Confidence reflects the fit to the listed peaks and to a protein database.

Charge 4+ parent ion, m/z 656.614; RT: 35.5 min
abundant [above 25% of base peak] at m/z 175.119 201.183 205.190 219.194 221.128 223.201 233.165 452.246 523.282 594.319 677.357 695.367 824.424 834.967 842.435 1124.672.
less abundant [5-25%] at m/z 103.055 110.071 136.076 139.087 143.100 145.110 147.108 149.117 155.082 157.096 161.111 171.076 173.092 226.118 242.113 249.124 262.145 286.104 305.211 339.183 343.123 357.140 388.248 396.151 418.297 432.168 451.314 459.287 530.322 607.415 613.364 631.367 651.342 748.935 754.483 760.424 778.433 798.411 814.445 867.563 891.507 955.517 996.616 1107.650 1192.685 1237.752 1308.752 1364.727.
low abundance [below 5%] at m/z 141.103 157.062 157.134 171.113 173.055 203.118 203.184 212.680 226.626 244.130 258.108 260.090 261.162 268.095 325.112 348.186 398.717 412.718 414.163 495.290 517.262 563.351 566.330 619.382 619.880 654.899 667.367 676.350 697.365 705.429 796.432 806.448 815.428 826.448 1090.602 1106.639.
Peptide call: [iTRAQ8plex]-M[Oxidation]AATFIGN[Deamidated]STAIQELFK[iTRAQ8plex]R (confidence 98%)
Mods: an iTRAQ 8-plex tag on the N-terminus, oxidation on M1, deamidation on N8 and an iTRAQ 8-plex tag on K17; Calculated mass: 2622.4301 Da; Matched intensity: 57%; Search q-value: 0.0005; Measured neutral mass: 2622.427 Da; Residues whose order the peaks leave open: none
Fragment annotation:
y1+	175.119
y2+	607.415
y3+	754.483
y4+	867.563
y5+	996.616
y6+	1124.672
y7+	1237.752
y7++	619.382
y8++	654.899
y9++	705.429
y10++	748.935
y11++	806.448
y12++	834.967
y13++	891.507
b1+	452.246
b2+	523.282
b3+	594.319
b4+	695.367
b5+	842.435
b6+	955.517
y6-NH3+	1107.650
y12-NH3++	826.448
b2-CH4SO+	459.287
b3-CH4SO+	530.322
b4-CH4SO+	631.367
b4-H2O+	677.357
b5-CH4SO+	778.433
b5-H2O+	824.424
a2+	495.290
a3+	566.330
a5+	814.445
internal-AT-H2O	155.082
internal-IG	171.113
internal-GN[Deamidated]	173.055
internal-AT	173.092
internal-TF-CO	221.128
internal-AAT-H2O	226.118
internal-AAT	244.130
internal-TF	249.124
internal-QE	258.108
tag ion	305.211
y7++ iso1	619.880

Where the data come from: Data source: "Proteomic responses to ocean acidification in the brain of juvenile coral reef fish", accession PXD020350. The sample is from Acanthochromis polyacanthus. Conditions of this sample: material: whole brain; time: juvenile, 5 weeks old; extract: protein, tryptic peptides, SCX fractionated; mixed channels: control and elevated CO2 (short-term, long-term, inter-generational) for sensitive and tolerant parental phenotypes. Enzymatic digestion was performed using trypsin. Instrument used: Q Exactive HF.